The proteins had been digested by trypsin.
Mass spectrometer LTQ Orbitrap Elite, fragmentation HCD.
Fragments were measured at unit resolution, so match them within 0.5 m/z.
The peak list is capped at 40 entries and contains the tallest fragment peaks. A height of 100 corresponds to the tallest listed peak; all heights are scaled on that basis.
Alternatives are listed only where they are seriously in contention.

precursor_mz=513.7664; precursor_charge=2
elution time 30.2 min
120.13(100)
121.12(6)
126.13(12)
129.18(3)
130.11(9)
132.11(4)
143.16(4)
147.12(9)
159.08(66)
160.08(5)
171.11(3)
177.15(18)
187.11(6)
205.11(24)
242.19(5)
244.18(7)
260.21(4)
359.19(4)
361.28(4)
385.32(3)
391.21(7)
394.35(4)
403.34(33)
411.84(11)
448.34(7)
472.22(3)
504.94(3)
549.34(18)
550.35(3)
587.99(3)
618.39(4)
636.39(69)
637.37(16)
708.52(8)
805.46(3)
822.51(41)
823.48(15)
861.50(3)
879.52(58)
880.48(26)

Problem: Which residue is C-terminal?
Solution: K = lysine.

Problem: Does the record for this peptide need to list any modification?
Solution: No reportable modification.

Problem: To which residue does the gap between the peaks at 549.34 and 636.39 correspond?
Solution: The gap is 87.05, which matches serine (S), residue mass 87.03.

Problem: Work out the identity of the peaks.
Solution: 129.18 = y1-H2O; 130.11 = y1-NH3; 147.12 = y1; 159.08 = imm(W); 177.15 = a2; 187.11 = b2-H2O; 205.11 = b2; 242.19 = y2-H2O; 260.21 = y2; 361.28 = y3; 391.21 = b3; 411.84 = y7²⁺; 448.34 = y4; 504.94 = precursor-H2O²⁺; 549.34 = y5; 550.35 = y5+i; 618.39 = y6-H2O; 636.39 = y6; 637.37 = y6+i; 805.46 = y7-NH3; 822.51 = y7; 823.48 = y7+i; 861.50 = y8-H2O; 879.52 = y8; 880.48 = b8

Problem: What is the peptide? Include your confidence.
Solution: FGWSTSTIK
Chance of being right: 99%

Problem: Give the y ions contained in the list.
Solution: y1, y2, y3, y4, y5, y6, y7 and y8.

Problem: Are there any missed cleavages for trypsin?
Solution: Count: 0.

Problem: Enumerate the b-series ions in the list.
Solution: b2, b3 and b8.